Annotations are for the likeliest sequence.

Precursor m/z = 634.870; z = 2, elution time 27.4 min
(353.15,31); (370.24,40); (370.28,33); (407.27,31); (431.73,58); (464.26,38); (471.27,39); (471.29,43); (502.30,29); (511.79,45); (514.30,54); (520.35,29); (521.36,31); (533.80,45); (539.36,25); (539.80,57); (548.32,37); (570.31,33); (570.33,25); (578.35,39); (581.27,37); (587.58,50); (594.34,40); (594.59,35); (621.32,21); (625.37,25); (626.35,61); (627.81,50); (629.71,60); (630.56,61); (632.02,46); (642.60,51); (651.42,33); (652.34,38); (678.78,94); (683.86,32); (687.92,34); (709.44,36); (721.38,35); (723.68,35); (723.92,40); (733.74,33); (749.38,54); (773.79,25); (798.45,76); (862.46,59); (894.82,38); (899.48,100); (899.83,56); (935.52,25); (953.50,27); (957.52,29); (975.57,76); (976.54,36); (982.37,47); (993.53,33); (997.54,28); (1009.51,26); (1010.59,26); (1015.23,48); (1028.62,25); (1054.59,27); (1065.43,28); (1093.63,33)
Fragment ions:
ion	m/z
y3 +LFK	407.27
y4 +L	520.35
y6 +YD	798.45
y7 +T	899.48
y8(2+) +K	514.30
y9(2+) +K	578.35
b3 +(+42.01)-AKK	370.24
b4 +T	471.29
b6 +YD	749.38
b7 +L	862.46
b7(2+)	431.73
b8 +L	975.57
p-NH3(2+)	626.35
Matches:
* (+42.01)-AKKTYDLLFK 0.99
Formula: C61H97N13O16
Theoretical neutral mass: 1267.7176 Da
Intensity explained: 27%
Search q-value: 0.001
Taxon: Mus musculus
Order not shown by the fragments: Y5-D6, F9-K10

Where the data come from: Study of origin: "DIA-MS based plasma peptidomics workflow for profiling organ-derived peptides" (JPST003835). Sample from Mus musculus. Experimental condition: material: liver; extract: endogenous peptide extract. There was no protease digestion in this experiment. Instrument: timsTOF HT.